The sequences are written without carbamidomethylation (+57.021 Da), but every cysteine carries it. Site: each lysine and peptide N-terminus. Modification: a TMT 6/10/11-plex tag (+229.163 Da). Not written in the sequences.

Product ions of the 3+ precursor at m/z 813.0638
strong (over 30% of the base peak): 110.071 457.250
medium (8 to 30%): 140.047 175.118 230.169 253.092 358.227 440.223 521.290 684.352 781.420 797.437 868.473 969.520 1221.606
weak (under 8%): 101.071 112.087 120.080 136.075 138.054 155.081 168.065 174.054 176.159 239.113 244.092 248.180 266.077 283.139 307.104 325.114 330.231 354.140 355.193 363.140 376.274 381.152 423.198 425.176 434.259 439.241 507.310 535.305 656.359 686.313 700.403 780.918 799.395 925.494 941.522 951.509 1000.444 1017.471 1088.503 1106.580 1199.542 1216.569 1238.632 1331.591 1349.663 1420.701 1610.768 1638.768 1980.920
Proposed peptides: {"QYYIATHDQAW[+31.9898]LNDPGQR": 0.90}
Modified residues: dioxidation on W11 | Chemical formula: C105[13C]4H158N29[15N]O34 | Precursor error: +1.4 ppm | Explained intensity: 83% | Cleavages seen: 14 of 17 | Source protein: Protein-glucosylgalactosylhydroxylysine glucosidase (NEMVEDRAFT_v1g21500, A7S9D0) | Position in protein: 365-382 | Protein's organism: Nematostella vectensis | Measured neutral mass: 2436.170 Da
Marked peaks:
175.12: y1
457.25: y4
686.31: y6
799.40: y7
1017.47: y8
1088.50: y9
1216.57: y10
1331.59: y11
358.23: b1
521.29: b2
684.35: b3
797.44: b4
868.47: b5
969.52: b6
1106.58: b7
1221.61: b8
1349.66: b9
1420.70: b10
1638.77: b11
1980.92: b14
439.24: y4-H2O
440.22: y4-NH3
1000.44: y8-NH3
1199.54: y10-NH3
951.51: b6-H2O
330.23: a1
656.36: a3
941.52: a6
1610.77: a11
155.08: int. PG
239.11: int. TH
244.09: int. DQ
253.09: int. HD
283.14: int. PGQ
354.14: int. THD
381.15: int. HDQ
425.18: int. ATHD
101.07: Q immonium
110.07: H immonium
112.09: R-NH3 immonium
136.08: Y immonium
230.17: cleaved tag

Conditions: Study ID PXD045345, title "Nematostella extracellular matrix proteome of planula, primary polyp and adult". The specimen is from Nematostella vectensis. Enzyme used for proteolysis: trypsin. Measurements were performed with Q Exactive as the instrument.